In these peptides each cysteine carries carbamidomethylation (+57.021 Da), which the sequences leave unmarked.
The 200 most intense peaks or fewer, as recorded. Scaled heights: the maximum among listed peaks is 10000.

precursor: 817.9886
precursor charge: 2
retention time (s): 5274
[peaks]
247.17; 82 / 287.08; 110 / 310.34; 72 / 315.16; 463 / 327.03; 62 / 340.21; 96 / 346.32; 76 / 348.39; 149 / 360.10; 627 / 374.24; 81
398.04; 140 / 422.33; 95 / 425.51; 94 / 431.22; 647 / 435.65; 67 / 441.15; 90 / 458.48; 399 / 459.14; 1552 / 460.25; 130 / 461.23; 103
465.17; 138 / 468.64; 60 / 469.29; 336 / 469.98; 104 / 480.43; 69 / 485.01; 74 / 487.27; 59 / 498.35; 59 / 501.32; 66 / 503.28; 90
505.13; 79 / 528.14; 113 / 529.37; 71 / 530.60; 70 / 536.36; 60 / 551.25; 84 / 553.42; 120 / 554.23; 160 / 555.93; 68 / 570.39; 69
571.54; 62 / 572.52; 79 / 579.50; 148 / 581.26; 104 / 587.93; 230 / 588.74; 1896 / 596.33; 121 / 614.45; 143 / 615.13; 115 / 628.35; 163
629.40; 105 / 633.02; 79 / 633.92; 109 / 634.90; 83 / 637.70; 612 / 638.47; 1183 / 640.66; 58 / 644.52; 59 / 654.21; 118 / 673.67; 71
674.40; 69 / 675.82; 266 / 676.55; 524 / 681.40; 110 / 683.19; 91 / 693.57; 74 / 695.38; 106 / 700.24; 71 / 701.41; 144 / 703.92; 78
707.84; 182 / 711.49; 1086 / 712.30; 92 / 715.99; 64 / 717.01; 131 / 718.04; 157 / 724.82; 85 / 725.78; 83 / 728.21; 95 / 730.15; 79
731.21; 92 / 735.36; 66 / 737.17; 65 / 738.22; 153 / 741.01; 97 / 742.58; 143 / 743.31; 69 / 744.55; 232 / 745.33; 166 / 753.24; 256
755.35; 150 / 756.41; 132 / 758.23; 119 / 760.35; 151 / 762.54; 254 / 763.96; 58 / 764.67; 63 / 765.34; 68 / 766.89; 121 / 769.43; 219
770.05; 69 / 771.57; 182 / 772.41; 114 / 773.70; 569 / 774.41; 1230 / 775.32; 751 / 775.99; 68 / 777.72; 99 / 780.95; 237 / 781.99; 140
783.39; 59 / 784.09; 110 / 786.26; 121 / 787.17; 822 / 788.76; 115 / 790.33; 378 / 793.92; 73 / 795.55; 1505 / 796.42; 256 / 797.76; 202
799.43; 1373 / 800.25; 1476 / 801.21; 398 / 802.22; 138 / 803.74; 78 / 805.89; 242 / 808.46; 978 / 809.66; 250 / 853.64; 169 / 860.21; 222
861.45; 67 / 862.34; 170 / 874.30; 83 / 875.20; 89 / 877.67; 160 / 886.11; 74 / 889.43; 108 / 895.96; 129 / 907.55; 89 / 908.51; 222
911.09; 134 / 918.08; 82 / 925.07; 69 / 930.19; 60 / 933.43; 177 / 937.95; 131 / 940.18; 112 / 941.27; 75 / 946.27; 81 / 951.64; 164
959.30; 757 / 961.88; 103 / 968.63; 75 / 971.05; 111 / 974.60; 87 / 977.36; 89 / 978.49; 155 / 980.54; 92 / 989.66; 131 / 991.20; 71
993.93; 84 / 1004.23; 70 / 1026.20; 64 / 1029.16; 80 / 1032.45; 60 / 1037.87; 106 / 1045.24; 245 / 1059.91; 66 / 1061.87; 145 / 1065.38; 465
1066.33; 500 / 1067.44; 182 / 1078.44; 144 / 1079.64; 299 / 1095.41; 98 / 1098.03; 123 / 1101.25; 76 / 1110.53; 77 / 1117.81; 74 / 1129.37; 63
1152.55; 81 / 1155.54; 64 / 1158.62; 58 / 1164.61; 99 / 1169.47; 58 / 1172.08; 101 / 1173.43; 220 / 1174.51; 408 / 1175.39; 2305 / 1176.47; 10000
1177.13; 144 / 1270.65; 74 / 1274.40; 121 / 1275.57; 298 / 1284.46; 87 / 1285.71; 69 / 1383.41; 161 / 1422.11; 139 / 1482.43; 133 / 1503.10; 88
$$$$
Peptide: IVFVPGCSVPLTIVK[Label:13C(6)]
How sure: 99%
Modifications: a heavy SILAC label on K15; Formula: C71[13C]6H129N17O19S; Calculated monoisotopic mass: 1633.9573 Da; Error: +3.3 ppm; Intensity explained: 34%; Cleavages seen: 5 of 14; Species: Mus musculus; Measured neutral mass: 1633.963 Da; Order not shown by the fragments: I1-F3, G6-S8, P10-K15
Identified fragments: 1176.47 y11, 588.74 y11 2+, 459.14 b4, 638.47 y12 2+, 959.30 b9, 431.22 a4, 360.10 b3, 676.55 y6, 1079.64 y10, 1275.57 y12, 860.21 b8, 460.25 b4 isotope

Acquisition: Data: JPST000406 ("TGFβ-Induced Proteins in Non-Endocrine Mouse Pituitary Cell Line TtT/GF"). The sample was taken from Mus musculus. Sample conditions: strain: TtT/GF; material: cultured cells; silac mix: vehicle (light) and TGFβ (heavy); fraction: fraction 24. The proteins were cleaved with trypsin. The mass spectrometer used for acquisition was LTQ Orbitrap. MS2 resolution: low (0.5 m/z tolerance).